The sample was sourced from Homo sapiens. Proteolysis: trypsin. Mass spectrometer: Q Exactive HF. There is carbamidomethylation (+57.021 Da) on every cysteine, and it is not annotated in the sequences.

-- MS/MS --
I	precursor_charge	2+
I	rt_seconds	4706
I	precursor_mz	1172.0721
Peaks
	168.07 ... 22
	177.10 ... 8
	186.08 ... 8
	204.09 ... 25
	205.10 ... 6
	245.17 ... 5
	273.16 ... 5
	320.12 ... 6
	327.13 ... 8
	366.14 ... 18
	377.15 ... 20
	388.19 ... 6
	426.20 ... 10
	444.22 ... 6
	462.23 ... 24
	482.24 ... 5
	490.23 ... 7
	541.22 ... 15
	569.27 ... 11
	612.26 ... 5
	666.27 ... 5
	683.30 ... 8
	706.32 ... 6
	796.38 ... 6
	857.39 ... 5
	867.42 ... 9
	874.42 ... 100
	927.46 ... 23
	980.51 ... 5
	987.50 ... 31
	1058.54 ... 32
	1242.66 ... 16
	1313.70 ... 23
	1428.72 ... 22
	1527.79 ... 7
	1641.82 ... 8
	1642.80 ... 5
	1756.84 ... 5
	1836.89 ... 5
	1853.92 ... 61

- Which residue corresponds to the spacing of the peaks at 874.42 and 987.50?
  The distance between the peaks is 113.08, which fits the residue mass of leucine or isoleucine (L/I), 113.08.

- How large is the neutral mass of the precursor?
  Evaluating 2 × (m/z − 1.00728) gives 2342.130 Da.

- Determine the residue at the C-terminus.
  It is arginine (R).

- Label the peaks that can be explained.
  482.24 → y4
569.27 → y5
706.32 → y6
874.42 → y8
987.50 → y9
1058.54 → y10
1242.66 → y12
1313.70 → y13
1428.72 → y14
1527.79 → y15
1641.82 → y16
1756.84 → y17
1853.92 → y18
927.46 → y18++
205.10 → b2
320.12 → b3
377.15 → b4
490.23 → b5
857.39 → y8-NH3
1836.89 → y18-NH3
177.10 → a2
462.23 → a5
327.13 → internal PDN
426.20 → internal PDNV
541.22 → internal PDNVD
612.26 → internal PDNVDA

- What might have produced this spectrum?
  GFDGIPDNVDAALALPAHSYSGR (0.99)

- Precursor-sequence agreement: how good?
  Compared with the calculated m/z (1172.0718), the error amounts to +0.2 ppm.

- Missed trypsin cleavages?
  Zero missed sites.

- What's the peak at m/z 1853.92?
  m/z 1853.92 is y18: the last 18 residues (PDNVDAALALPAHSYSGR), charge 1+.

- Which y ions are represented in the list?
  y4, y5, y6, y8, y9, y10, y12, y13, y14, y15, y16, y17 and y18.